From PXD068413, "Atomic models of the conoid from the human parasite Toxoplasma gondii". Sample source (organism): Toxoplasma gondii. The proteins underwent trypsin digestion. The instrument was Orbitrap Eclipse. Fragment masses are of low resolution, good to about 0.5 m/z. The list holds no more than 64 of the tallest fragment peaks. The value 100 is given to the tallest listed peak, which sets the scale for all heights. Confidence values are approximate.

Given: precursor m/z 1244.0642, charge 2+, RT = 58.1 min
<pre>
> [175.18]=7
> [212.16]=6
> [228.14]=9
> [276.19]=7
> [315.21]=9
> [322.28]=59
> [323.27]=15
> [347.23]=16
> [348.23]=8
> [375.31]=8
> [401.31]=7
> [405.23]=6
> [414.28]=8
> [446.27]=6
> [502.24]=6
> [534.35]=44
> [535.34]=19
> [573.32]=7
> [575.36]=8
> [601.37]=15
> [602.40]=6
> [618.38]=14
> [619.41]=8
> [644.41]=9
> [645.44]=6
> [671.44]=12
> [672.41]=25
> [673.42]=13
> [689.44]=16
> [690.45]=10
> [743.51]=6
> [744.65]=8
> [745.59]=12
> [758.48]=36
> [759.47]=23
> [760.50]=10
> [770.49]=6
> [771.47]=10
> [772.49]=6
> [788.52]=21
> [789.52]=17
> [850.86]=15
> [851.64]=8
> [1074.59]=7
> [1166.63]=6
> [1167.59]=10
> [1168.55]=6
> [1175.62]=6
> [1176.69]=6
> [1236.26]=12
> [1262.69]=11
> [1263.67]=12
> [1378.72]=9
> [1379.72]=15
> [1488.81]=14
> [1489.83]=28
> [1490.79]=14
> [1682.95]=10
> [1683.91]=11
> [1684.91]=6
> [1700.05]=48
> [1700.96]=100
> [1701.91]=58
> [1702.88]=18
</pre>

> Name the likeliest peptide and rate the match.
AVGFAENVPNPESTNSDSHPDFR
Confidence: 99%

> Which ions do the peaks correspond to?
322.28: y2 | 1700.05: y15 | 534.35: y4 | 758.48: y6 | 672.41: b7-NH3 | 759.47: y6 isotope | 788.52: b8 | 535.34: y4 isotope | 689.44: b7 | 347.23: a4 | 1488.81: y13 | 673.42: b7-NH3 isotope | 671.44: y5 or b7-H2O | 1262.69: y11 | 771.47: b8-NH3 | 228.14: b3 | 575.36: b6 | 375.31: b4 | 175.18: y1 | 1074.59: y9 | 1175.62: y10 | 446.27: b5 | 770.49: b8-H2O | 772.49: b8-NH3 isotope

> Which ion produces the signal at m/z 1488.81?
m/z 1488.81 is due to y13, that is, the last 13 residues (PESTNSDSHPDFR), charge 1+.

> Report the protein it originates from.
Ubiquinol cytochrome c oxidoreductase, putative (TGME49_320220, A0A125YZC1), residues 289 to 311.

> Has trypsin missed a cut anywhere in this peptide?
No missed cleavages.